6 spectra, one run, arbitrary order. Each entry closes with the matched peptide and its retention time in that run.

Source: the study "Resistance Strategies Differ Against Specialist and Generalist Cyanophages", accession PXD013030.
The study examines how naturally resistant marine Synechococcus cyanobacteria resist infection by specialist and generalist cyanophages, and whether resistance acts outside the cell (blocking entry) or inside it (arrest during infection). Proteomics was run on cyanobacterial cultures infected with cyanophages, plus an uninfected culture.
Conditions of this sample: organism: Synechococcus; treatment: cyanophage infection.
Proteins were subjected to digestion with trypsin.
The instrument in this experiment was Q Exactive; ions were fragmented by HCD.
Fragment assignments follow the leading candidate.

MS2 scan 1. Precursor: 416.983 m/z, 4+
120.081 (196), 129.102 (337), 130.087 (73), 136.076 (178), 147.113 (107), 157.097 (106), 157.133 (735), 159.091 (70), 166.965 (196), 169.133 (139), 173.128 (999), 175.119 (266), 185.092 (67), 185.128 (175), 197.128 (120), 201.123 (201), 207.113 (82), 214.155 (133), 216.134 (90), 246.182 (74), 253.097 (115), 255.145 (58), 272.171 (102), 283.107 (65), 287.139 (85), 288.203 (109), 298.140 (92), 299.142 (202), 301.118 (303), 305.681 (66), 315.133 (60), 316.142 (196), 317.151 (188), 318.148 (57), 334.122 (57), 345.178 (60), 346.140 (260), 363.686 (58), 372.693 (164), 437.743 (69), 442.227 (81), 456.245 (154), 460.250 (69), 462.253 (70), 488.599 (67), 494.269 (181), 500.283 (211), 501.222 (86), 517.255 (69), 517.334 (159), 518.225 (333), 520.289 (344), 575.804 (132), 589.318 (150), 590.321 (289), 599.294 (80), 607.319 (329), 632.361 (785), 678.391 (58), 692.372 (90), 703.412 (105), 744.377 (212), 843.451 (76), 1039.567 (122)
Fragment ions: 175.119 y1, 272.171 y2, 520.289 y4, 607.319 y5, 744.377 y6, 372.693 y6(2+), 843.451 y7, 1039.567 y9, 692.372 y12(2+), 494.269 y13(3+), 185.128 b2, 255.145 y2-NH3, 363.686 y6-H2O(2+), 575.804 y10-H2O(2+), 157.133 a2, 345.178 internal SKE, 442.227 internal PSKE, 120.081 imm(F)
Peptide matches: {"ALPSKEPVVHSFTPR": "99%"}
tR = 94.4 min

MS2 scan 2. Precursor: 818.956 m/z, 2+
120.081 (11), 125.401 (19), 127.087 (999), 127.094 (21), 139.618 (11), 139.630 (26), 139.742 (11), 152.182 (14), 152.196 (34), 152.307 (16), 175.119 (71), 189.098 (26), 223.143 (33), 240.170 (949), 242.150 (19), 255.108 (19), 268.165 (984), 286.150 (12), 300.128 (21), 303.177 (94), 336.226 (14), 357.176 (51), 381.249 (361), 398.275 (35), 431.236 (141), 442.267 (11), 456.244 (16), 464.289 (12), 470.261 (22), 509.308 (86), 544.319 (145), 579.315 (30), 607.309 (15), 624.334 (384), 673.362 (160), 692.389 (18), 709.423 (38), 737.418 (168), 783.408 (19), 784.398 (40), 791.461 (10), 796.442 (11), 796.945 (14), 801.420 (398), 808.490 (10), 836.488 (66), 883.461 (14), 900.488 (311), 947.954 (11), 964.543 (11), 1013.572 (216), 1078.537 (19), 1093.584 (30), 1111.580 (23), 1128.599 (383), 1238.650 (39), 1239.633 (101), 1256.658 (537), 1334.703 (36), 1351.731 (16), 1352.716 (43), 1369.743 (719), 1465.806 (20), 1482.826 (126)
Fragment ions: 175.119 y1, 303.177 y2, 431.236 y3, 544.319 y4, 673.362 y5, 801.420 y6, 900.488 y7, 1013.572 y8, 1128.599 y9, 1256.658 y10, 1369.743 y11, 1482.826 y12, 268.165 b2, 381.249 b3, 509.308 b4, 624.334 b5, 737.418 b6, 836.488 b7, 964.543 b8, 1093.584 b9, 286.150 y2-NH3, 783.408 y6-H2O, 784.398 y6-NH3, 883.461 y7-NH3, 1111.580 y9-NH3, 1238.650 y10-H2O, 1239.633 y10-NH3, 1351.731 y11-H2O, 1352.716 y11-NH3, 1465.806 y12-NH3, 607.309 b5-NH3, 127.087 a1, 240.170 a2, 709.423 a6, 808.490 a7, 242.150 internal LQ, 357.176 internal LQD, 456.244 internal QDLV, 470.261 internal LLQD
Peptide matches: {"(cam)-PLLQDLVQELQQR": "85%", "something else": "15%"}
tR = 225.4 min

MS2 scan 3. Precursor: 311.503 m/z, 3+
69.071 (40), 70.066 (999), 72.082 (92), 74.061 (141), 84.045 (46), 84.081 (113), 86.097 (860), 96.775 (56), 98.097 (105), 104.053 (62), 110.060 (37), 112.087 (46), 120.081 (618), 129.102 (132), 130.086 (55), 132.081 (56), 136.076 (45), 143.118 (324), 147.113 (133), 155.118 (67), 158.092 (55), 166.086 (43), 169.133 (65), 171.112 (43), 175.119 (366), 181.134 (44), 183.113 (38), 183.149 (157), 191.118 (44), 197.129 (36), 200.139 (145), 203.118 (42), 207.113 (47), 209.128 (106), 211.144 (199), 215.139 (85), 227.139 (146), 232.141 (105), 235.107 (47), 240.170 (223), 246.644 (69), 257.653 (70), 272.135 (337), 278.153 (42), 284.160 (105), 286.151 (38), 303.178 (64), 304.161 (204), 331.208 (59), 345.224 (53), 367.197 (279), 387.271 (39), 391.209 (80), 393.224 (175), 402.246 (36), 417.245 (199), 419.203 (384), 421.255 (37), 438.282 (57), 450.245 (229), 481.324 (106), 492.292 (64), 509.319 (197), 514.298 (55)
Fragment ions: 175.119 y1, 304.161 y2, 417.245 y3, 209.128 y3(2+), 514.298 y4, 257.653 y4(2+), 272.135 b2, 419.203 b3, 158.092 y1-NH3, 286.151 y2-H2O, 391.209 a3, 183.149 internal PL-CO, 211.144 internal PL, 70.066 imm(P), 84.045 imm(E-H2O), 86.097 imm(L/I), 112.087 imm(R-NH3), 120.081 imm(F)
Peptide matches: {"RDFPLER": "95%"}
tR = 76.1 min

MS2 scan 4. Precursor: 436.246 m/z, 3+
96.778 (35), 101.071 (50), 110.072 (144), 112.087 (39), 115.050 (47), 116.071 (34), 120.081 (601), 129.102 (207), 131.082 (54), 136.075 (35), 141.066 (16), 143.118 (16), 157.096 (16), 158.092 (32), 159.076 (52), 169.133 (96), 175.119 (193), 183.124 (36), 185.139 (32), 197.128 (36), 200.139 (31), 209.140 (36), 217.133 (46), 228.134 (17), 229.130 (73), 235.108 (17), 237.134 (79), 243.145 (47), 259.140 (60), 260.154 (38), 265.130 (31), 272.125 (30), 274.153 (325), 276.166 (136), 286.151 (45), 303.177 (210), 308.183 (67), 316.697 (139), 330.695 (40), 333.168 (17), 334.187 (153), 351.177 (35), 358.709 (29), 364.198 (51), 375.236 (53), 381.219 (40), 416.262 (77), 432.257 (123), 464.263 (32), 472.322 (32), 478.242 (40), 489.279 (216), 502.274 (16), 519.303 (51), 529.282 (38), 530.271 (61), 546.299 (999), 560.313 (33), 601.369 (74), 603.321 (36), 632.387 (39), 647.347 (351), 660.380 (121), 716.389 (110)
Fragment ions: 175.119 y1, 276.166 y2, 375.236 y3, 432.257 y4, 489.279 y5, 546.299 y6, 647.347 y7, 197.128 b2, 334.187 b3, 217.133 b4(2+), 274.153 b5(2+), 660.380 b6, 330.695 b6(2+), 381.219 b7(2+), 158.092 y1-NH3, 259.140 y2-NH3, 530.271 b5-NH3, 169.133 a2, 632.387 a6, 115.050 internal GG, 129.102 internal GV-CO, 131.082 internal TG-CO, 141.066 internal TG-H2O, 157.096 internal GV, 159.076 internal TG, 200.139 internal NI-CO, 209.140 internal VH-CO, 228.134 internal NI, 237.134 internal VH, 351.177 internal HVN, 464.263 internal HVNI, 110.072 imm(H), 112.087 imm(R-NH3)
Peptide matches: {"PVHVNITGGGVTR": "99%"}
tR = 87.0 min

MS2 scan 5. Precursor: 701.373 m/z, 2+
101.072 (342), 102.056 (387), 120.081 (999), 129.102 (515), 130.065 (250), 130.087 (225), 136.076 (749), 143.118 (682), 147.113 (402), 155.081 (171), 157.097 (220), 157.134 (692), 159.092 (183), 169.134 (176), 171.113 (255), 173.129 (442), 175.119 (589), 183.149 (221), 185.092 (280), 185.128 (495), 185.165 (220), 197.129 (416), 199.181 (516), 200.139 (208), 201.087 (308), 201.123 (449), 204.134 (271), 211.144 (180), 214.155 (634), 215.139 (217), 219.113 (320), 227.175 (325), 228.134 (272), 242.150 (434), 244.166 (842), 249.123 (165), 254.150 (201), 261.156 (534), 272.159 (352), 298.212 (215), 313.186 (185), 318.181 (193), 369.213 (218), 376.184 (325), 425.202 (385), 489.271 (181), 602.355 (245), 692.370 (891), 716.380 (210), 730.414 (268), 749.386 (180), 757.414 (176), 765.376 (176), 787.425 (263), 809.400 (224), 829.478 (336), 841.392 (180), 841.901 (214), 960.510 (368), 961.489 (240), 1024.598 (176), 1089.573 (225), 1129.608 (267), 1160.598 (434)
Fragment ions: 147.113 y1, 204.134 y2, 261.156 y3, 376.184 y4, 489.271 y5, 602.355 y6, 730.414 y7, 829.478 y8, 960.510 y9, 1089.573 y10, 1160.598 y11, 242.150 b2, 313.186 b3, 129.102 y1-H2O, 130.087 y1-NH3, 425.202 b4-NH3, 101.072 a1, 214.155 a2, 692.370 p-H2O(2+), 102.056 imm(E)
Peptide matches: {"QLAEMVQLIDGGK": "99%"}
tR = 182.5 min

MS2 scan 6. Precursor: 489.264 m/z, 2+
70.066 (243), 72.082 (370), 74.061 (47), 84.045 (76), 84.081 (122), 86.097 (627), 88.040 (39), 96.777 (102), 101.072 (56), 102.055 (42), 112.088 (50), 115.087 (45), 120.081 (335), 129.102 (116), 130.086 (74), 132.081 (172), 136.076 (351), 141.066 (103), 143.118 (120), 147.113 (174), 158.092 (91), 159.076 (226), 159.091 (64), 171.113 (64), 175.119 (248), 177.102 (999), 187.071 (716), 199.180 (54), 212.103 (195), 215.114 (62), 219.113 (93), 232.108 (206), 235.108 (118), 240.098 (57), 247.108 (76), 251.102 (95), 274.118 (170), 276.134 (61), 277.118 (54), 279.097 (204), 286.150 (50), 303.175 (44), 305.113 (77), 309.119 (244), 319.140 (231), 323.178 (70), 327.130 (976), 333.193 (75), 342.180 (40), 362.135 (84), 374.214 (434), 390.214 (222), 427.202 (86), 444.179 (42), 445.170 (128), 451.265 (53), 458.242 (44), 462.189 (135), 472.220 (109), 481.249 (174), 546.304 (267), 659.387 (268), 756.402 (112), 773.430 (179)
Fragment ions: 147.113 y1, 333.193 y2, 390.214 y3, 546.304 y5, 659.387 y6, 773.430 y7, 319.140 b2, 129.102 y1-H2O, 130.086 y1-NH3, 756.402 y7-NH3, 472.220 b4-NH3, 177.102 a1, 72.082 imm(V), 84.081 imm(K-NH3), 86.097 imm(L/I), 120.081 imm(F), 159.091 imm(W)
Peptide matches: {"(cam)-FNLGVGWK": "90%"}
tR = 156.7 min